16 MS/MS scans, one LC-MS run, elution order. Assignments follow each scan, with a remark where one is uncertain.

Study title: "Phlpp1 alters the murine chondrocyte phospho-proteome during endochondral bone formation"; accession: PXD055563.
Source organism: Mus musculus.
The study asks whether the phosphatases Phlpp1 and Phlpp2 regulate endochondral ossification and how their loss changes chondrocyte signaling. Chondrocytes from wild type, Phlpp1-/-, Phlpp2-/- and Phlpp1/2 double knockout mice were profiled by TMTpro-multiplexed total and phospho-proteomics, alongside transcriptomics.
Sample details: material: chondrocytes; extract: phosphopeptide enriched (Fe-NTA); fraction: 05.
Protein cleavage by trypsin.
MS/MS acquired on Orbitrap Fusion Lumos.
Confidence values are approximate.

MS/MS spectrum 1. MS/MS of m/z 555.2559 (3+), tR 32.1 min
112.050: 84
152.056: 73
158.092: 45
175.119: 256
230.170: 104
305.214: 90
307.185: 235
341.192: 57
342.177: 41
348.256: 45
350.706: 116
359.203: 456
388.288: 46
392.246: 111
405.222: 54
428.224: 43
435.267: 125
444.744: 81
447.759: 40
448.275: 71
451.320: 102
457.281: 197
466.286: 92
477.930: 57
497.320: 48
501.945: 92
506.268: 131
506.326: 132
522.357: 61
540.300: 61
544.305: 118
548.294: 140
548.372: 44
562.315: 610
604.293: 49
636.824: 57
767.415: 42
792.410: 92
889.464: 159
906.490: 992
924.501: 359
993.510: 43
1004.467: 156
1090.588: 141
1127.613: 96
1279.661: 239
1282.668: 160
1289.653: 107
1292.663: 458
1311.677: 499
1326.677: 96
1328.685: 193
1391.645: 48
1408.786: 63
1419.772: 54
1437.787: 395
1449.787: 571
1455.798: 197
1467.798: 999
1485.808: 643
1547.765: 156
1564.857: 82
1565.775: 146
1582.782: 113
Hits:
1. [TMTpro]-SST[Phospho]PPRQS[Phospho]PSR (0.80)
2. [TMTpro]-SS[Phospho]TPPRQS[Phospho]PSR (0.20)
Fragment matches, assuming the first:
m/z 175.119: y1
m/z 359.203: y3
m/z 1004.467: y8
m/z 392.246: b1
m/z 158.092: y1-17
m/z 341.192: y3-18
m/z 342.177: y3-17
m/z 428.224: y4-98
m/z 405.222: y7-98^2
m/z 906.490: y8-98
m/z 562.315: b3-98
m/z 604.293: b8-98^2
m/z 1391.645: b10-98
m/z 305.214: intact tag

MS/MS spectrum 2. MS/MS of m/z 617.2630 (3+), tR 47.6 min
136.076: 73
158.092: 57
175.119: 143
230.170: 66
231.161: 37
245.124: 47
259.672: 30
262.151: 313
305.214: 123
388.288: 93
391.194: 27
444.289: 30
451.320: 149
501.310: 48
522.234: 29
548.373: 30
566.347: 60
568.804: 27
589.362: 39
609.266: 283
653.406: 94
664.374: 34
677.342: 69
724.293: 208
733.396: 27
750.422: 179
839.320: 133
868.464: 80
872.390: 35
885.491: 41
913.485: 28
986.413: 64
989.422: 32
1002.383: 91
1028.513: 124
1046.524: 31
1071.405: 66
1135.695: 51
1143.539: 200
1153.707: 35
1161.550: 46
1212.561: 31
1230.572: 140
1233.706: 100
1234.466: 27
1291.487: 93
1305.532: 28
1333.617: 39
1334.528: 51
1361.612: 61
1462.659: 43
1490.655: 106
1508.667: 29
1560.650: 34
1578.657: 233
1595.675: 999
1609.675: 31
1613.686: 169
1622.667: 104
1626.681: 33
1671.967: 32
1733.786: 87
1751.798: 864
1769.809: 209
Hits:
1. [TMTpro]-RGYS[Phospho]YDDSMESR (0.99)
Fragment matches:
m/z 175.119: y1
m/z 262.151: y2
m/z 391.194: y3
m/z 522.234: y4
m/z 609.266: y5
m/z 724.293: y6
m/z 839.320: y7
m/z 1002.383: y8
m/z 231.161: b1^2
m/z 259.672: b2^2
m/z 158.092: y1-17
m/z 245.124: y2-17
m/z 1071.405: y9-98
m/z 1234.466: y10-98
m/z 1291.487: y11-98
m/z 501.310: b2-17
m/z 664.374: b3-17
m/z 750.422: b4-98
m/z 913.485: b5-98
m/z 1028.513: b6-98
m/z 1143.539: b7-98
m/z 1230.572: b8-98
m/z 1361.612: b9-98
m/z 1490.655: b10-98
m/z 653.406: a3
m/z 136.076: imm(Y)
m/z 305.214: intact tag

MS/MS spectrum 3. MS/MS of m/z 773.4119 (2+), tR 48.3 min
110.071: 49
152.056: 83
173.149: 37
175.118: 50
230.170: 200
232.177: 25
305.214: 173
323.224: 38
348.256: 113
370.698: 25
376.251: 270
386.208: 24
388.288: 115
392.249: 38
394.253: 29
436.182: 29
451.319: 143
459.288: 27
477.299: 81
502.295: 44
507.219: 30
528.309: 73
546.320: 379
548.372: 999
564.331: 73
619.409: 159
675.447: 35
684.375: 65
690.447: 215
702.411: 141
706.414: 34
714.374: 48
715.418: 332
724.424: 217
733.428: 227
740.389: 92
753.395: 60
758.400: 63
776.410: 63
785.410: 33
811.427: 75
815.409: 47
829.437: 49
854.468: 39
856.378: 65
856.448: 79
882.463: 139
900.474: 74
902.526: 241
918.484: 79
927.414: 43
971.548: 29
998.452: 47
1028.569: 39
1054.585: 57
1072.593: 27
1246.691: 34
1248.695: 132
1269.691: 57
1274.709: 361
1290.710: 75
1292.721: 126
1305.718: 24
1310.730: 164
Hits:
1. [TMTpro]-ATS[Phospho]PDAAPK[TMTpro] (0.99)
Fragment matches:
m/z 451.319: y1
m/z 548.372: y2
m/z 619.409: y3
m/z 690.447: y4
m/z 902.526: y6
m/z 376.251: b1
m/z 477.299: b2
m/z 856.378: b5
m/z 927.414: b6
m/z 998.452: b7
m/z 971.548: y7-98
m/z 1072.593: y8-98
m/z 459.288: b2-18
m/z 546.320: b3-98
m/z 758.400: b5-98
m/z 829.437: b6-98
m/z 900.474: b7-98
m/z 348.256: a1
m/z 724.424: parent-98^2
m/z 305.214: intact tag

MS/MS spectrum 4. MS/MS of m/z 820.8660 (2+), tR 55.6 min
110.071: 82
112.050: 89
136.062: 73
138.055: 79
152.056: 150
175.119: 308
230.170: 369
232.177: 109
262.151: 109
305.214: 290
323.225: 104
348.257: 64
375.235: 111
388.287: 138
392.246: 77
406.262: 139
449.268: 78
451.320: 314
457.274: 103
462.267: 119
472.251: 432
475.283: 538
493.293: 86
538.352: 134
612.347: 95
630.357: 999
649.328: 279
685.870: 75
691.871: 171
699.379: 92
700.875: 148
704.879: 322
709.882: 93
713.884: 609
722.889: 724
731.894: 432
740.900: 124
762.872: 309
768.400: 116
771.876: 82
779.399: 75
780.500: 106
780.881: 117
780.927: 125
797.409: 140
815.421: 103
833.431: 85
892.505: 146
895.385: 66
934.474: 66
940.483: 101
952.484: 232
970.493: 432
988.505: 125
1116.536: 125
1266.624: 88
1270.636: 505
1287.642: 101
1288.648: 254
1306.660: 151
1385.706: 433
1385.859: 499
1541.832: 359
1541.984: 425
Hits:
1. [TMTpro]-TS[Phospho]PSSS[Phospho]PASLSR (0.85)
Fragment matches:
m/z 175.119: y1
m/z 262.151: y2
m/z 375.235: y3
m/z 462.267: y4
m/z 630.357: y6
m/z 406.262: b1
m/z 612.347: y6-18
m/z 699.379: y7-98
m/z 970.493: y10-98
m/z 475.283: b2-98
m/z 771.876: parent-98^2
m/z 305.214: intact tag

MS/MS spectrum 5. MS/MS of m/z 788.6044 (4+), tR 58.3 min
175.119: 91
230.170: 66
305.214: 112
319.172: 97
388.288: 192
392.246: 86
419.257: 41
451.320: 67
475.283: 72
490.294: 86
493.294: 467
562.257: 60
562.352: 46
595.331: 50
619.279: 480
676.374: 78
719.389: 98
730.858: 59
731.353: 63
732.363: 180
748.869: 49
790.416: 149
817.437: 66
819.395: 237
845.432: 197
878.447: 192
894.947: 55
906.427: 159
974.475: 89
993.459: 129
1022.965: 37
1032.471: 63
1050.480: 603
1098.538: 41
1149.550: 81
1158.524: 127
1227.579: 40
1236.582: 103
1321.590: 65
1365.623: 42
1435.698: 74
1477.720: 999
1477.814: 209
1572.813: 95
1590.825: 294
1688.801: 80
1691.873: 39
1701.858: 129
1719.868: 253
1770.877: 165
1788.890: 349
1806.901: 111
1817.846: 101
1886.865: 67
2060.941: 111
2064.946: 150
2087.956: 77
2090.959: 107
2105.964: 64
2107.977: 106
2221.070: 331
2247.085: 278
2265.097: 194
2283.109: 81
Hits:
1. [TMTpro]-STPES[Phospho]GES[Phospho]DK[TMTpro]ESVGSSSLGNEGSR (0.99)
Fragment matches:
m/z 175.119: y1
m/z 319.172: y3
m/z 562.257: y5
m/z 619.279: y6
m/z 732.363: y7
m/z 819.395: y8
m/z 906.427: y9
m/z 993.459: y10
m/z 1050.480: y11
m/z 1149.550: y12
m/z 1236.582: y13
m/z 1365.623: y14
m/z 392.246: b1
m/z 493.294: b2
m/z 719.389: b4
m/z 1032.471: y11-18
m/z 475.283: b2-18
m/z 845.432: b6-98
m/z 974.475: b7-98
m/z 1688.801: b10-98
m/z 1817.846: b11-98
m/z 562.352: a3
m/z 305.214: intact tag

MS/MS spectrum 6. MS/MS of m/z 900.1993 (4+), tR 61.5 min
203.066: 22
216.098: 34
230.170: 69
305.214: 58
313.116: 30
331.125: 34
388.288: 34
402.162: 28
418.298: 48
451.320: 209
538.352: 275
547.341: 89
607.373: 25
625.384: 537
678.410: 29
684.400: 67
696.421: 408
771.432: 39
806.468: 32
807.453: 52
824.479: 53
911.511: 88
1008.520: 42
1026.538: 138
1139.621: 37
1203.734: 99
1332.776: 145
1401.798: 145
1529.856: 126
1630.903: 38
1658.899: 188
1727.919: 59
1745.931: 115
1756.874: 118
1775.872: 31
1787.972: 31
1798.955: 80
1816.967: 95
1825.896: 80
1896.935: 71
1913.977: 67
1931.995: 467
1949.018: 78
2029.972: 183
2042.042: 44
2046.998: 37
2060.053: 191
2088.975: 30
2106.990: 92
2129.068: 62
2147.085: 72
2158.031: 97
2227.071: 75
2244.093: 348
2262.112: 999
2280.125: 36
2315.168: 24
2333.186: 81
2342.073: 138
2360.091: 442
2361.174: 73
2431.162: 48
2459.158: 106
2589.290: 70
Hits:
1. [TMTpro]-LEHSK[TMTpro]ES[Phospho]QESADQSDVIDSQASSK[TMTpro] (0.98)
Fragment matches:
m/z 451.320: y1
m/z 538.352: y2
m/z 625.384: y3
m/z 696.421: y4
m/z 824.479: y5
m/z 911.511: y6
m/z 1026.538: y7
m/z 1139.621: y8
m/z 418.298: b1
m/z 547.341: b2
m/z 684.400: b3
m/z 771.432: b4
m/z 1203.734: b5
m/z 1332.776: b6
m/z 1756.874: b9
m/z 2029.972: b12
m/z 2158.031: b13
m/z 2360.091: b15
m/z 2459.158: b16
m/z 607.373: y3-18
m/z 678.410: y4-18
m/z 806.468: y5-18
m/z 807.453: y5-17
m/z 1008.520: y7-18
m/z 1401.798: b7-98
m/z 1529.856: b8-98
m/z 1658.899: b9-98
m/z 1745.931: b10-98
m/z 1825.896: b10-18
m/z 1816.967: b11-98
m/z 1896.935: b11-18
m/z 1931.995: b12-98
m/z 2060.053: b13-98
m/z 2147.085: b14-98
m/z 2262.112: b15-98
m/z 2342.073: b15-18
m/z 2361.174: b16-98
m/z 2589.290: b18-98
m/z 2431.162: a16
m/z 203.066: internal SD
m/z 216.098: internal QS
m/z 313.116: internal DQS-18
m/z 331.125: internal DQS
m/z 402.162: internal SADQ
m/z 305.214: intact tag

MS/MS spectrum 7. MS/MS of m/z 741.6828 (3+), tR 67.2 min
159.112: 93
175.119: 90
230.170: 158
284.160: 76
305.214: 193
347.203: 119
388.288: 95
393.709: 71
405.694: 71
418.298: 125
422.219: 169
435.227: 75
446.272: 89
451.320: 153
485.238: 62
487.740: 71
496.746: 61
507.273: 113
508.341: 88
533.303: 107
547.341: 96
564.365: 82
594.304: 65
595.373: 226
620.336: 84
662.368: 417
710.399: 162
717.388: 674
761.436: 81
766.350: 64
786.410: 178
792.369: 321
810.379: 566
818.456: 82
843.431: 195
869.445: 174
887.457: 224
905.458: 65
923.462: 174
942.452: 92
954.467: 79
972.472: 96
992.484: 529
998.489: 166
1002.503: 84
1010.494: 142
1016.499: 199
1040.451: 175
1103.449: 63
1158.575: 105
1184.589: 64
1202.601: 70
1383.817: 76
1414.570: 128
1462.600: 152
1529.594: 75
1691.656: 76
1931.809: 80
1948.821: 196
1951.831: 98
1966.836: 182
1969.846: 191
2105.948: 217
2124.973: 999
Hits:
1. [TMTpro]-SDSDTLSVETS[Phospho]PSSVATR (0.99)
Fragment matches:
m/z 175.119: y1
m/z 347.203: y3
m/z 446.272: y4
m/z 533.303: y5
m/z 620.336: y6
m/z 717.388: y7
m/z 507.273: b2
m/z 594.304: b3
m/z 810.379: b5
m/z 923.462: b6
m/z 1010.494: b7
m/z 786.410: y8-98
m/z 393.709: y8-98^2
m/z 887.457: y9-98
m/z 1016.499: y10-98
m/z 1202.601: y12-98
m/z 792.369: b5-18
m/z 905.458: b6-18
m/z 992.484: b7-18
m/z 305.214: intact tag

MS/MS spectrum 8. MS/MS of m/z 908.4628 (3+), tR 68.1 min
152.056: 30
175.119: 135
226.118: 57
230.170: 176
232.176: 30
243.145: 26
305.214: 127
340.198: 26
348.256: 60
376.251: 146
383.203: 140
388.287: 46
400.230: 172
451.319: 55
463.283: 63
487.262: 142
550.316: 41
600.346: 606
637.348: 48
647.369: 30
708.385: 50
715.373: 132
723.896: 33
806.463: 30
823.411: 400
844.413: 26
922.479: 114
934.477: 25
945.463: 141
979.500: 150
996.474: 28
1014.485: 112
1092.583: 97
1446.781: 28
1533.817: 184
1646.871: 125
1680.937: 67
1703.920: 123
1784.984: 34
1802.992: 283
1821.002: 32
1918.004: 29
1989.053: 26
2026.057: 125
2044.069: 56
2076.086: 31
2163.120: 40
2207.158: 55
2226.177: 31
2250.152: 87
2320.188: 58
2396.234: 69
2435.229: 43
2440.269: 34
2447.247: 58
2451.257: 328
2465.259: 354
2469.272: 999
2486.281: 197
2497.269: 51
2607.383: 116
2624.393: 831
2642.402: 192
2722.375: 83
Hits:
1. [TMTpro]-ASSSADVGISK[TMTpro]S[Phospho]TEDLSPQR (0.98)
Fragment matches:
m/z 175.119: y1
m/z 400.230: y3
m/z 487.262: y4
m/z 600.346: y5
m/z 715.373: y6
m/z 844.413: y7
m/z 945.463: y8
m/z 376.251: b1
m/z 463.283: b2
m/z 550.316: b3
m/z 637.348: b4
m/z 708.385: b5
m/z 823.411: b6
m/z 922.479: b7
m/z 979.500: b8
m/z 1092.583: b9
m/z 806.463: b11^2
m/z 383.203: y3-17
m/z 1014.485: y9-98
m/z 1446.781: y10-98
m/z 723.896: y10-98^2
m/z 1533.817: y11-98
m/z 1703.920: y13-98
m/z 1802.992: y14-98
m/z 1918.004: y15-98
m/z 1989.053: y16-98
m/z 2076.086: y17-98
m/z 2163.120: y18-98
m/z 2250.152: y19-98
m/z 1680.937: b12-98
m/z 2026.057: b15-98
m/z 2226.177: b17-98
m/z 348.256: a1
m/z 226.118: internal PQ
m/z 305.214: intact tag

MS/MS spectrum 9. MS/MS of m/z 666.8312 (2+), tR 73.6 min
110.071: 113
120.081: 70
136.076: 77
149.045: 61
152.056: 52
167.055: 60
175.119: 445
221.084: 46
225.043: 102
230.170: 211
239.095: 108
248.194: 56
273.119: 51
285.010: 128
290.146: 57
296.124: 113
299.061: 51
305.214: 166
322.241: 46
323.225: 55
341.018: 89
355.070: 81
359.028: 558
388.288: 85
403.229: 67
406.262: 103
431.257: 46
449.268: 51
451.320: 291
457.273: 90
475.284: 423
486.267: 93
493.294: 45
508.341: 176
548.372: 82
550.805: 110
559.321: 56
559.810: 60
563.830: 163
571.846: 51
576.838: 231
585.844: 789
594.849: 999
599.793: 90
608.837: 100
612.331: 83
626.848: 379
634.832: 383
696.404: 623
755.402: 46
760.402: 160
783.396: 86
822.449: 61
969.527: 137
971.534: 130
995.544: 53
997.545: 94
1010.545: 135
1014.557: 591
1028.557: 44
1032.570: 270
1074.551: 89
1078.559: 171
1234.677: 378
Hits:
1. [TMTpro]-TS[Phospho]PLM[Oxidation]LDR (0.90)
Fragment matches:
m/z 175.119: y1
m/z 290.146: y2
m/z 403.229: y3
m/z 760.402: y6
m/z 406.262: b1
m/z 783.396: b4
m/z 273.119: y2-17
m/z 486.267: y4-64
m/z 696.404: y6-64
m/z 475.284: b2-98
m/z 755.402: a4
m/z 634.832: parent-64^2
m/z 305.214: intact tag

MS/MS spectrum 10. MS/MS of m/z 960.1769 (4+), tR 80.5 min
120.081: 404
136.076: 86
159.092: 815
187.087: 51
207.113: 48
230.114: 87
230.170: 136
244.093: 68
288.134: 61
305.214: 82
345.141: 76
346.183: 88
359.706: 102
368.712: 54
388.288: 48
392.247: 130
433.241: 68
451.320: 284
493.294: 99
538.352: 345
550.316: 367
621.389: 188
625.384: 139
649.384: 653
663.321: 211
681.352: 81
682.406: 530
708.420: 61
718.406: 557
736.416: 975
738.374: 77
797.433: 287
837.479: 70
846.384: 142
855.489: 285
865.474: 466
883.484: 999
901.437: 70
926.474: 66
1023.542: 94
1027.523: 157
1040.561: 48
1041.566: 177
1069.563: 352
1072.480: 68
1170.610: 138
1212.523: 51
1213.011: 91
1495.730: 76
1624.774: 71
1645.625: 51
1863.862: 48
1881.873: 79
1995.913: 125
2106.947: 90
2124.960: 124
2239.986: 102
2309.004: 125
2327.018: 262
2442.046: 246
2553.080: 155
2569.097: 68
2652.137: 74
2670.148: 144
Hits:
1. [TMTpro]-STGVSFWTQDSDENEQERQS[Phospho]DTEDGSSK[TMTpro] (0.95)
Fragment matches:
m/z 451.320: y1
m/z 538.352: y2
m/z 625.384: y3
m/z 682.406: y4
m/z 797.433: y5
m/z 926.474: y6
m/z 1027.523: y7
m/z 1213.011: y18^2
m/z 392.247: b1
m/z 493.294: b2
m/z 550.316: b3
m/z 649.384: b4
m/z 736.416: b5
m/z 883.484: b6
m/z 1069.563: b7
m/z 1170.610: b8
m/z 1495.730: y11-98
m/z 1624.774: y12-98
m/z 1881.873: y14-98
m/z 1995.913: y15-98
m/z 2124.960: y16-98
m/z 2239.986: y17-98
m/z 2327.018: y18-98
m/z 2442.046: y19-98
m/z 718.406: b5-18
m/z 865.474: b6-18
m/z 621.389: a4
m/z 708.420: a5
m/z 855.489: a6
m/z 1041.566: a7
m/z 230.114: internal TQ
m/z 244.093: internal QD
m/z 288.134: internal WT
m/z 345.141: internal TQD
m/z 120.081: imm(F)
m/z 159.092: imm(W)
m/z 305.214: intact tag

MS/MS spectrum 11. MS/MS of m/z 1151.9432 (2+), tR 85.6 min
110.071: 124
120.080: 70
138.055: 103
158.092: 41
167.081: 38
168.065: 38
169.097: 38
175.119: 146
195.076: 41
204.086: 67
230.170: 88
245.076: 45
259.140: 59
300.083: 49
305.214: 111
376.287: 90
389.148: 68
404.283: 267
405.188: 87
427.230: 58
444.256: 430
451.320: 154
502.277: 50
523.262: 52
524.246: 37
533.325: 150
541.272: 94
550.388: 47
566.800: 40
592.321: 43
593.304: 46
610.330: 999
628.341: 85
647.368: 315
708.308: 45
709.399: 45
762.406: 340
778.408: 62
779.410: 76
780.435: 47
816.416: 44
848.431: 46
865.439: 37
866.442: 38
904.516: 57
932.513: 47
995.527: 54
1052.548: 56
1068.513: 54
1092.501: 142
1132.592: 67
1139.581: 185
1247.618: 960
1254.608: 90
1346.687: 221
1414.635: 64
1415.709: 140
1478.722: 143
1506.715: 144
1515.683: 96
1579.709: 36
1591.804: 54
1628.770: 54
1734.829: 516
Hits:
1. [TMTpro]-VENMSSNQDGNDS[Phospho]DEFM (0.65)
2. [TMTpro]-VENMSS[Phospho]NQDGNDSDEFM (0.20)
Fragment matches, assuming the first:
m/z 404.283: b1
m/z 533.325: b2
m/z 647.368: b3
m/z 778.408: b4
m/z 865.439: b5
m/z 376.287: a1
m/z 120.080: imm(F)
m/z 305.214: intact tag
m/z 866.442: b5 13C

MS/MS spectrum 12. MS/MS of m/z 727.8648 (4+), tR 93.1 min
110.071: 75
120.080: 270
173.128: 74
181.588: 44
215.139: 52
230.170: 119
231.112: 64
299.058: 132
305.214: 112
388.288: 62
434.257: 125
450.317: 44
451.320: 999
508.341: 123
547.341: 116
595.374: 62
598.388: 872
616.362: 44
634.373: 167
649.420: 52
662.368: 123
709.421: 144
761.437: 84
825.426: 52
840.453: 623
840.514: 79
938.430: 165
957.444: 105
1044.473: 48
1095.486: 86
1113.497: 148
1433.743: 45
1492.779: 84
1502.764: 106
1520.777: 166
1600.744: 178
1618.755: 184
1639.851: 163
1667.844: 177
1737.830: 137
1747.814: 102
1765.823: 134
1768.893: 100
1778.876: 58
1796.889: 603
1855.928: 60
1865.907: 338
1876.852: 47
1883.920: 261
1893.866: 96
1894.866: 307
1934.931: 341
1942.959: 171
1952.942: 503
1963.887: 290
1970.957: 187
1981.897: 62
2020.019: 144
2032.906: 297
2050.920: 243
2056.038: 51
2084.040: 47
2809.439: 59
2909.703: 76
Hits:
1. [TMTpro]-ELSHS[Phospho]PPRENSFESSLEFK[TMTpro] (0.95)
Fragment matches:
m/z 451.320: y1
m/z 598.388: y2
m/z 840.514: y4
m/z 434.257: b1
m/z 547.341: b2
m/z 634.373: b3
m/z 938.430: b5
m/z 1618.755: b11
m/z 1765.823: b12
m/z 1894.866: b13
m/z 1981.897: b14
m/z 709.421: y3-18
m/z 616.362: b3-18
m/z 840.453: b5-98
m/z 1433.743: b10-98
m/z 1520.777: b11-98
m/z 1600.744: b11-18
m/z 1667.844: b12-98
m/z 1747.814: b12-18
m/z 1796.889: b13-98
m/z 1876.852: b13-18
m/z 1883.920: b14-98
m/z 1963.887: b14-18
m/z 1970.957: b15-98
m/z 2050.920: b15-18
m/z 2084.040: b16-98
m/z 1737.830: a12
m/z 110.071: imm(H)
m/z 120.080: imm(F)
m/z 305.214: intact tag

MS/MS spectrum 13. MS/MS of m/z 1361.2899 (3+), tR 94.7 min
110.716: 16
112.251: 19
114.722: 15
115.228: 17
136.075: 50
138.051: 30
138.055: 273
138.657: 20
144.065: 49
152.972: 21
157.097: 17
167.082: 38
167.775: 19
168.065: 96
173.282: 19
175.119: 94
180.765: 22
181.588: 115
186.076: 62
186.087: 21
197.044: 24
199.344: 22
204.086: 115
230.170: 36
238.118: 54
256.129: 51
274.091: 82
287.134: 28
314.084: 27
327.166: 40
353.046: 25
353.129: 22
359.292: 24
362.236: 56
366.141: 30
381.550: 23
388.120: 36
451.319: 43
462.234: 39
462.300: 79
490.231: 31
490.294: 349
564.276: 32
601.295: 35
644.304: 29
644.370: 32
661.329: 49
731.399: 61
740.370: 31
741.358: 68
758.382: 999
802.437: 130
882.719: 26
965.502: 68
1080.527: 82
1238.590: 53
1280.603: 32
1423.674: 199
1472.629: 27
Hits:
1. [TMTpro]-GQPGSAYDGTGQPSAAYLSMSQGAVANANST[Phospho]PPPYER (0.25)
2. [TMTpro]-GQPGSAYDGTGQPSAAYLSMSQGAVANANS[Phospho]TPPPYER (0.20)
3. [TMTpro]-GQPGSAYDGTGQPSAAYLSMS[Phospho]QGAVANANSTPPPYER (0.15)
4. [TMTpro]-GQPGSAYDGTGQPSAAYLS[Phospho]MSQGAVANANSTPPPYER (0.10)
Fragment matches, assuming the first:
m/z 175.119: y1
m/z 564.276: y4
m/z 661.329: y5
m/z 758.382: y6
m/z 362.236: b1
m/z 490.294: b2
m/z 644.370: b4
m/z 731.399: b5
m/z 802.437: b6
m/z 965.502: b7
m/z 1080.527: b8
m/z 1238.590: b10
m/z 1423.674: b12
m/z 287.134: y2-17
m/z 644.304: y5-17
m/z 740.370: y6-18
m/z 741.358: y6-17
m/z 462.300: a2
m/z 186.087: internal GQ
m/z 238.118: internal PSA-18
m/z 256.129: internal PSA
m/z 327.166: internal PSAA
m/z 490.231: internal PSAAY
m/z 136.075: imm(Y)

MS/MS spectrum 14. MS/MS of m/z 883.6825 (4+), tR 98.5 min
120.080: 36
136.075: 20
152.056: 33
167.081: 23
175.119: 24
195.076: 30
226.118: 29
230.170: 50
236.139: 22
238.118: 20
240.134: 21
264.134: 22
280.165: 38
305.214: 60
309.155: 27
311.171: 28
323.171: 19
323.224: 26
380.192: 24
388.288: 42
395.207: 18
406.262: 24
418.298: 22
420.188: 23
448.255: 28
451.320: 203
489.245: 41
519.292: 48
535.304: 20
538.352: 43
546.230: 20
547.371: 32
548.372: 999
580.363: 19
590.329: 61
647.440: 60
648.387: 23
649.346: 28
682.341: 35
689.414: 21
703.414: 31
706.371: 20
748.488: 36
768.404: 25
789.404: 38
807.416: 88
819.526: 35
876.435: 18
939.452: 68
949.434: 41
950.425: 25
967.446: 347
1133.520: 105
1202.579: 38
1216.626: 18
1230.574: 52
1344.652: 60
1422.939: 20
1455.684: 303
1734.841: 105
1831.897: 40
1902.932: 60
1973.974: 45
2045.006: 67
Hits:
1. [TMTpro]-TENGTC[Carbamidomethyl]PS[Phospho]PPQPLS[Phospho]PAAALGSGSAATVPK[TMTpro] (0.65)
2. [TMTpro]-TENGTC[Carbamidomethyl]PS[Phospho]PPQPLSPAAALGS[Phospho]GSAATVPK[TMTpro] (0.15)
3. [TMTpro]-TENGTC[Carbamidomethyl]PS[Phospho]PPQPLSPAAALGSGS[Phospho]AATVPK[TMTpro] (0.15)
Fragment matches, assuming the first:
m/z 451.320: y1
m/z 548.372: y2
m/z 647.440: y3
m/z 748.488: y4
m/z 819.526: y5
m/z 406.262: b1
m/z 535.304: b2
m/z 649.346: b3
m/z 706.371: b4
m/z 807.416: b5
m/z 967.446: b6
m/z 789.404: b5-18
m/z 949.434: b6-18
m/z 950.425: b6-17
m/z 1133.520: b8-98
m/z 1230.574: b9-98
m/z 1455.684: b11-98
m/z 939.452: a6
m/z 226.118: internal PQ
m/z 240.134: internal PAA
m/z 311.171: internal PAAA
m/z 323.171: internal PPQ
m/z 546.230: internal PLS[Phospho]PA
m/z 305.214: intact tag

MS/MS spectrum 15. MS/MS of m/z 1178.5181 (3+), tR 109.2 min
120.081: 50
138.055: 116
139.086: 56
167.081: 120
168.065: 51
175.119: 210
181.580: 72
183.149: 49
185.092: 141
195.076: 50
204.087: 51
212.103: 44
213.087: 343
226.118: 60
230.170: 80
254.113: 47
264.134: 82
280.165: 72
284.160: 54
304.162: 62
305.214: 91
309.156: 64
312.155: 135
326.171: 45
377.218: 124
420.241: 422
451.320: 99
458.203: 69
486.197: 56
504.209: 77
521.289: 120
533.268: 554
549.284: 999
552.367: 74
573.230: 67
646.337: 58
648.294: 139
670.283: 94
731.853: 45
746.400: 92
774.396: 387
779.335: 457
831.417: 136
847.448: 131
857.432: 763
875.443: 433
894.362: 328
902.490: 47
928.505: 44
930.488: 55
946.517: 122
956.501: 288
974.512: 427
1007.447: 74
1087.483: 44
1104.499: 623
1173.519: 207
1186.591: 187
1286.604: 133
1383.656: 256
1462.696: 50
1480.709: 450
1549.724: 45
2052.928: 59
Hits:
1. [TMTpro]-DEPQTVPDVPSFGDS[Phospho]PPLS[Phospho]PIDMDTQER (0.75)
2. [TMTpro]-DEPQTVPDVPS[Phospho]FGDSPPLS[Phospho]PIDMDTQER (0.25)
Fragment matches, assuming the first:
m/z 175.119: y1
m/z 304.162: y2
m/z 533.268: y4
m/z 648.294: y5
m/z 779.335: y6
m/z 894.362: y7
m/z 1007.447: y8
m/z 1104.499: y9
m/z 420.241: b1
m/z 549.284: b2
m/z 646.337: b3
m/z 774.396: b4
m/z 875.443: b5
m/z 974.512: b6
m/z 1186.591: b8
m/z 2052.928: b16
m/z 1173.519: y10-98
m/z 1286.604: y11-98
m/z 1383.656: y12-98
m/z 1480.709: y13-98
m/z 857.432: b5-18
m/z 956.501: b6-18
m/z 521.289: a2
m/z 746.400: a4
m/z 847.448: a5
m/z 946.517: a6
m/z 167.081: internal PS-18
m/z 185.092: internal PS
m/z 213.087: internal PD
m/z 226.118: internal PQ
m/z 284.160: internal VPS
m/z 312.155: internal VPD
m/z 326.171: internal PID
m/z 504.209: internal PSFGD
m/z 120.081: imm(F)
m/z 305.214: intact tag

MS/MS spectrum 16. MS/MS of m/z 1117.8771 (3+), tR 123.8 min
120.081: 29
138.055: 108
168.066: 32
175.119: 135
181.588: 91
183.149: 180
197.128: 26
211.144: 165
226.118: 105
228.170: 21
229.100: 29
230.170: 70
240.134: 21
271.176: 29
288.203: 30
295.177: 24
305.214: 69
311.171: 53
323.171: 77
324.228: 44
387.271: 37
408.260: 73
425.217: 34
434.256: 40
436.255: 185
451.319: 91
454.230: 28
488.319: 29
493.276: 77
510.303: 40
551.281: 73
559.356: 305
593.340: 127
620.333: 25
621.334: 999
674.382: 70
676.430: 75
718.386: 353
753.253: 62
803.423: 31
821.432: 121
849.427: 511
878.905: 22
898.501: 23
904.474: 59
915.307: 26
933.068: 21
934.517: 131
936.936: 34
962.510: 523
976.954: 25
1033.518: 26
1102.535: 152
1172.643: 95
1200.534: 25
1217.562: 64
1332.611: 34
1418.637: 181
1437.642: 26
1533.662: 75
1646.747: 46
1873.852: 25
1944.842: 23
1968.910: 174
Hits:
1. [TMTpro]-MGQPMLPILPPQLDSNDS[Phospho]ETEDATVLR (0.98)
Fragment matches:
m/z 175.119: y1
m/z 288.203: y2
m/z 387.271: y3
m/z 488.319: y4
m/z 559.356: y5
m/z 674.382: y6
m/z 803.423: y7
m/z 904.474: y8
m/z 1033.518: y9
m/z 436.255: b1
m/z 493.276: b2
m/z 621.334: b3
m/z 718.386: b4
m/z 849.427: b5
m/z 962.510: b6
m/z 1172.643: b8
m/z 271.176: y2-17
m/z 1102.535: y10-98
m/z 1217.562: y11-98
m/z 1418.637: y13-98
m/z 1533.662: y14-98
m/z 1646.747: y15-98
m/z 1968.910: y18-98
m/z 408.260: a1
m/z 593.340: a3
m/z 821.432: a5
m/z 934.517: a6
m/z 183.149: internal LP-28
m/z 211.144: internal LP
m/z 226.118: internal QP
m/z 229.100: internal PM
m/z 323.171: internal PPQ
m/z 324.228: internal LPI
m/z 454.230: internal PQLD
m/z 551.281: internal PPQLD
m/z 305.214: intact tag